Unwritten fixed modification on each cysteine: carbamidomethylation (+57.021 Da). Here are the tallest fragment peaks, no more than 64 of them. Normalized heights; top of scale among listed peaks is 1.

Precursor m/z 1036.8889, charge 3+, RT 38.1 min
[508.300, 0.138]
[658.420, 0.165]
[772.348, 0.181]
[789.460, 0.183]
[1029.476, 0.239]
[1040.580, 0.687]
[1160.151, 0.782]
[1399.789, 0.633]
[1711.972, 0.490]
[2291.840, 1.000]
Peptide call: VAGSSTSAEPAAPASLGLAAGPTILETVKENAK
Posterior probability: 60%
Observed mass: 3107.645 Da
Fragment ions:
ion	m/z
b9-H2O	772.348
y7	789.460
b12	1029.476
y21++	1040.580
y24++	1160.151
y13	1399.789
y17	1711.972

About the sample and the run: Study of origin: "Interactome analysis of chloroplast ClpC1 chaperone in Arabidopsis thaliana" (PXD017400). The biological material was derived from Arabidopsis thaliana. Recorded for this sample: material: rosette leaf, StrepTactin affinity eluate. The proteins had been digested by trypsin. Analysis was carried out on Q Exactive.